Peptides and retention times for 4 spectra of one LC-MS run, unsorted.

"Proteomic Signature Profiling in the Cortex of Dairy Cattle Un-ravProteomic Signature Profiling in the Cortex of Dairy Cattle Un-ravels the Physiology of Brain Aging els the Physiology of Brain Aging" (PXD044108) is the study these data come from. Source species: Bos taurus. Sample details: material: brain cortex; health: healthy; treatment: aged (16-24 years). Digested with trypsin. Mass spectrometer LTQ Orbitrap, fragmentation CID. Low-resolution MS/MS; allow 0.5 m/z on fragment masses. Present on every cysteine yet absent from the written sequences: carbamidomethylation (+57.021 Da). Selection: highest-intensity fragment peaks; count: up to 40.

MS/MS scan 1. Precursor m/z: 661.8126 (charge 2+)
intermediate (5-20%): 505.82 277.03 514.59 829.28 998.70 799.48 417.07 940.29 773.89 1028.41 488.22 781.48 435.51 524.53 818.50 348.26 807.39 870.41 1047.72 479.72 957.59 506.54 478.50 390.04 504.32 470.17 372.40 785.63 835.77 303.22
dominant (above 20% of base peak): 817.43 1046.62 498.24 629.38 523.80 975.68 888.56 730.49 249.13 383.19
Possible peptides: {"YLASASTMDHAR": "very high, 99%"}
Ions assigned:
- y7+, 817.43
- y10+, 1046.62
- y4+, 498.24
- y5+, 629.38
- y10++, 523.80
- y9+, 975.68
- y8+, 888.56
- y6+, 730.49
- a2+, 249.13
- y3+, 383.19
- b2+, 277.03
- y7-H2O+, 799.48
- b9+, 940.29
- b5-H2O+ or y9++, 488.22
- b4+, 435.51
- y7+ isotope, 818.50
- b3+, 348.26
- b8-H2O+, 807.39
- y8-H2O+, 870.41
- y10+ isotope, 1047.72
- y9-H2O+, 957.59
- b5+, 506.54
- a5+, 478.50
Eluted at 52.6 min

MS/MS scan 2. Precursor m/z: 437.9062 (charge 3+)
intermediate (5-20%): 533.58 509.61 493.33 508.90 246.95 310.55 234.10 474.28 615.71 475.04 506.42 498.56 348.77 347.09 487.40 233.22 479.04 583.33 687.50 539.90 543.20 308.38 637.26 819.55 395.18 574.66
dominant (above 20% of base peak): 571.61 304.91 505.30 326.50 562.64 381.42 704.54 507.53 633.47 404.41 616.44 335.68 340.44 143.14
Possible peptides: {"GLKGHDAQGTLSK": "very high, 99%"}
Ions assigned:
- y11++, 571.61
- b6++, 304.91
- y5+, 505.30
- y11+++, 381.42
- y7+, 704.54
- y10++, 507.53
- y6+, 633.47
- b8++, 404.41
- b7++, 340.44
- a2+, 143.14
- b5+, 493.33
- y2+, 234.10
- b10-H2O++, 474.28
- y5+ isotope, 506.42
- y3+, 347.09
- y5-H2O+, 487.40
- y9++, 479.04
- b12++, 583.33
- b11++, 539.90
- y8+, 819.55
Eluted at 32.1 min

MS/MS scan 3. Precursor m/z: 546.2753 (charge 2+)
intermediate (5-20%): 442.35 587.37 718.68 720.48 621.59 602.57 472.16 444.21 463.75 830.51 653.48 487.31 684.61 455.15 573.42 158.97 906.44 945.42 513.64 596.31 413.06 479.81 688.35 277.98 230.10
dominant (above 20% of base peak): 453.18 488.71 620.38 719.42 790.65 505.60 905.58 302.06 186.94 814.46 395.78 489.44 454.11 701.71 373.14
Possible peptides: {"DADAVDKVMK": "very high, 99%"}
Ions assigned:
- y8++, 453.18
- y9++, 488.71
- y5+, 620.38
- y6+, 719.42
- y7+, 790.65
- y4+, 505.60
- y8+, 905.58
- b3+, 302.06
- b2+, 186.94
- b8+, 814.46
- y7++, 395.78
- b4+, 373.14
- b6+, 587.37
- y6+ isotope, 720.48
- b5+, 472.16
- a5+ or y8-H2O++, 444.21
- y4-H2O+, 487.31
- a2+, 158.97
- y8+ isotope, 906.44
- b9+, 945.42
- y2+, 277.98
Eluted at 58.1 min

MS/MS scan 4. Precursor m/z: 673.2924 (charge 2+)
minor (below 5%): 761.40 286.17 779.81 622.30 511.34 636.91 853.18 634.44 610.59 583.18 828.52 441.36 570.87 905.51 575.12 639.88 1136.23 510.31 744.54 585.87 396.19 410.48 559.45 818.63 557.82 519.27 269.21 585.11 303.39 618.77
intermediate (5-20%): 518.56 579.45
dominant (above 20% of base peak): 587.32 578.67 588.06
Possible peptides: {"GDPGNSGQDSQQR": "very high, 99%"}
Ions assigned:
- y11++, 587.32
- y11-H2O++, 578.67
- y4+, 518.56
- y6+, 761.40
- y2-NH3+, 286.17
- b6-NH3+, 511.34
- b9+, 828.52
- b5+, 441.36
- y8+, 905.51
- y2+, 303.39
Eluted at 20.5 min